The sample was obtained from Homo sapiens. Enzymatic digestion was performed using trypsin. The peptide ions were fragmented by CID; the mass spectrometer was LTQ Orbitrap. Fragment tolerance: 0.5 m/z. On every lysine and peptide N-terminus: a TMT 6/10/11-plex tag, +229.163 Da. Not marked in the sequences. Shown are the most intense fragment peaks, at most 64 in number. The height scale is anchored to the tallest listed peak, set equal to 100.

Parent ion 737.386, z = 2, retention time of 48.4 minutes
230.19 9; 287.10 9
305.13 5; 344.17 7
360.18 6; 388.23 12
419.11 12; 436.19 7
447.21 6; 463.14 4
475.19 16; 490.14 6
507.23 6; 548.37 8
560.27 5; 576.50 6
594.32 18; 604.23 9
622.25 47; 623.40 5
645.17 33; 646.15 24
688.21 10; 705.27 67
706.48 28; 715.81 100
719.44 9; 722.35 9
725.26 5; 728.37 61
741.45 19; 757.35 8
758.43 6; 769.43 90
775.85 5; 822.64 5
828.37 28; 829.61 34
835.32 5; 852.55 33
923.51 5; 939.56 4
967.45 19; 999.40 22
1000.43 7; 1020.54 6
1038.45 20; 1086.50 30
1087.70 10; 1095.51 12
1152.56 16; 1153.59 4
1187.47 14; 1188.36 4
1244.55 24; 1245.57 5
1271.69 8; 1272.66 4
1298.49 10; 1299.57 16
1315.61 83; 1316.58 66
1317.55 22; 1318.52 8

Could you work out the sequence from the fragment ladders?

In neutral form, the 2+ precursor at m/z 737.386 has a mass of 1472.757 Da.

The y series is read from the C-terminus and starts from water plus a proton (19.018):
y ion 436.19: +417.17 = a gap (residues unknown)
y ion 507.23: +71.04 = A
y ion 705.27: +198.04 = a gap that may be P + T, or V + V (this step gives no order)
y ion 852.55: +147.28 = F
y ion 999.40: +146.85 = F
y ion 1086.50: +87.10 = S
y ion 1187.47: +100.97 = T
MH+ minus the last y ion: 286.29 = G with the terminal +229.16

Reading from the N-terminal end, the b series starts at a proton (1.007):
b1 287.10: +286.09 = G with the terminal +229.16
b2 388.23: +101.13 = T
b3 475.19: +86.96 = S
b4 622.25: +147.06 = F
b5 769.43: +147.18 = F
b7 967.45: +198.02 = a gap that may be P + T, or V + V (this step gives no order)
b8 1038.45: +71.00 = A
b9 1095.51: +57.06 = G
b10 1152.56: +57.05 = G
b11 1299.57: +147.01 = F
From the last b ion to the whole peptide (MH+ - H2O): 156.18 = R

Reading, N- to C-terminus: GTSFF[198.02]AGGFR (unresolved stretches are given as masses).

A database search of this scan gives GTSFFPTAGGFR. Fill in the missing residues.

PT accounts for the 198.02 gap (calc. 198.100).
The peptide's calculated mass is 1472.762 Da.

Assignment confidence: 0.99
Fragment annotation:
287.10: b1
305.13: y2-17
344.17: y7-18^2
360.18: a2
388.23: b2
419.11: y4-17
436.19: y4
447.21: a3
475.19: b3
490.14: y5-17
507.23: y5
594.32: a4 or y11^2
604.23: b4-18
622.25: b4
623.40: b4 M+1
688.21: y7-17
705.27: y7
728.37: prec-18^2
769.43: b5
835.32: y8-17
852.55: y8
967.45: b7
999.40: y9
1000.43: y9 M+1
1020.54: b8-18
1038.45: b8
1086.50: y10
1095.51: b9
1152.56: b10
1153.59: b10 M+1
1187.47: y11
1188.36: y11 M+1
1299.57: b11